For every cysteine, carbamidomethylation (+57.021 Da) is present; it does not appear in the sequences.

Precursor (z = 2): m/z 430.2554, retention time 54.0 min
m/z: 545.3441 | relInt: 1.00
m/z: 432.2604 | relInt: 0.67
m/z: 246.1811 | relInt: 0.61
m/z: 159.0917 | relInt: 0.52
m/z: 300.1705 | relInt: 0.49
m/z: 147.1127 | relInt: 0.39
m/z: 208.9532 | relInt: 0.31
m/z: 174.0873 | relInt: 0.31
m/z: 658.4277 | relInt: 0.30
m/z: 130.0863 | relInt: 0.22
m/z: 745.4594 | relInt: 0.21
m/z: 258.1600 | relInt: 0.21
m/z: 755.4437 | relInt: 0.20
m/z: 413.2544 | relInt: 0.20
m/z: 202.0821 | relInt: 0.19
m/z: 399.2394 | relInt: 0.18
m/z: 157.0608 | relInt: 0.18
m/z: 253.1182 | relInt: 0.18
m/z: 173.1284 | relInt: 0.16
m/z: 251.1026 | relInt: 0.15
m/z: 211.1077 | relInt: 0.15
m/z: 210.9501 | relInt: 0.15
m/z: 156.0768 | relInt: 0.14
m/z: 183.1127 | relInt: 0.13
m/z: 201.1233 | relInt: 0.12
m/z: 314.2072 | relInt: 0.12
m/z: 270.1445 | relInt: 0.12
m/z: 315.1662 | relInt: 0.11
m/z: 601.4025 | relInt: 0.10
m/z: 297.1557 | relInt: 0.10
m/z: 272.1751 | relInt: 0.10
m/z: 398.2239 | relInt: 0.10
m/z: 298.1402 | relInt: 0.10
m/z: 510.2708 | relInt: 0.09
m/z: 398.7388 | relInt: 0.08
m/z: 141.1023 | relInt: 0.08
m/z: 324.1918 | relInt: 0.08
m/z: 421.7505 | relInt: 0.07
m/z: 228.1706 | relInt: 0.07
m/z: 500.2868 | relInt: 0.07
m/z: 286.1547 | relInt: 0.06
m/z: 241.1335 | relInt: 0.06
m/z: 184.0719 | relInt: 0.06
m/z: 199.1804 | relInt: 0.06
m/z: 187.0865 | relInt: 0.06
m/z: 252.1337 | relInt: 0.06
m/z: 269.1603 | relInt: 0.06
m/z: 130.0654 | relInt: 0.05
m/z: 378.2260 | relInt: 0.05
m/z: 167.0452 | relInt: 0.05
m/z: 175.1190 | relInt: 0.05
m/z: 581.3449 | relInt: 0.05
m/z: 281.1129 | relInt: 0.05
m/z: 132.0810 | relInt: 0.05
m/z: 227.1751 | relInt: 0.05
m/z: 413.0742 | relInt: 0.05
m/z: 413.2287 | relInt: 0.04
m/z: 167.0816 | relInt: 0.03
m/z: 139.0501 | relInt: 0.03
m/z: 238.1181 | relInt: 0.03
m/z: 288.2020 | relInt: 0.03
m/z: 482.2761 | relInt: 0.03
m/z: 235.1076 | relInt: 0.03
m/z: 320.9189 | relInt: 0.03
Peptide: NSLLWVK (50%); else NSILWVK (50%)
Leucine and isoleucine cannot be told apart here.
Observed mass: 858.496 Da
Matched peaks (best match): 130.0863 is y1-NH3 | 147.1127 is y1 | 159.0917 is imm W | 173.1284 is int(SL-CO) | 174.0873 is a2 | 183.1127 is int(SL-H2O) | 184.0719 is b2-H2O | 199.1804 is int(LL-CO) | 201.1233 is int(SL) | 202.0821 is b2 | 227.1751 is int(LL) | 228.1706 is y2-H2O | 246.1811 is y2 | 258.1600 is int(WV-CO) | 272.1751 is int(LW-CO) | 286.1547 is int(WV) | 297.1557 is b3-H2O | 298.1402 is b3-NH3 | 300.1705 is int(LW) | 314.2072 is int(SLL) | 315.1662 is b3 | 399.2394 is int(LWV) | 413.2544 is int(LLW) | 432.2604 is y3 | 500.2868 is int(SLLW) | 545.3441 is y4 | 658.4277 is y5 | 745.4594 is y6

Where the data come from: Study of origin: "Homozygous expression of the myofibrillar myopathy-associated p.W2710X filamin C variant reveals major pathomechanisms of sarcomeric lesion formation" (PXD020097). Source organism: Mus musculus. Experimental condition: material: soleus muscle fiber sarcoplasm, laser-microdissected; extract: tryptic digest. Protein digestion was performed with trypsin. Measured on Q Exactive.